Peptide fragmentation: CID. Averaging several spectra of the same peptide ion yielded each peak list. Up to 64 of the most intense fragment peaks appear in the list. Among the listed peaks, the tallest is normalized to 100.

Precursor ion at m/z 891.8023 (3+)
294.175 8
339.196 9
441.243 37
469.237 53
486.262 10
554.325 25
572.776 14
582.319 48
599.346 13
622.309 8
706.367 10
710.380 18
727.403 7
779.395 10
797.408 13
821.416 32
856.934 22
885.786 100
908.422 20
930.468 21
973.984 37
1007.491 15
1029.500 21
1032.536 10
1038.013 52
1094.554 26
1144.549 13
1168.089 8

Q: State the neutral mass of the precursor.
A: It comes to 2672.385 Da, via (m/z − 1.00728) × 3.

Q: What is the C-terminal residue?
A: Lysine, i.e. K.

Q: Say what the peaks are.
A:
706.367 → y6
908.422 → y8 +SD
1007.491 → y9 +V
1144.549 → y10 +H
572.776 → y10++
622.309 → y11++ +V
856.934 → y16++
930.468 → y17++ +F
973.984 → y18++ +S
1038.013 → y19++ +Q
1094.554 → y20++ +I
1168.089 → y21++ +F
339.196 → b3 +QPL
486.262 → b4 +F
599.346 → b5 +I
727.403 → b6 +Q
1032.536 → b9 +SFA
1029.500 → y19-NH3++
469.237 → b4-NH3
582.319 → b5-NH3
710.380 → b6-NH3
797.408 → b7-NH3
885.786 → prec-H2O+++

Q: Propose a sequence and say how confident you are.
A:
- QPLFIQSFAPTSIVHVSDFIDSPK (prob. 99%)

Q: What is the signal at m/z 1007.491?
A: m/z: 1007.491 | Ion: y9 | Description: the last 9 residues (VSDFIDSPK), charge 1+

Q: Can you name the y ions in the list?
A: y6, y8, y9, y10, y11, y16, y17, y18, y19, y20 and y21.

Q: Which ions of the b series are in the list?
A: b3, b4, b5, b6 and b9.

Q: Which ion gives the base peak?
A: Identity of m/z 885.786: prec-H2O+++ - the whole peptide after loss of water.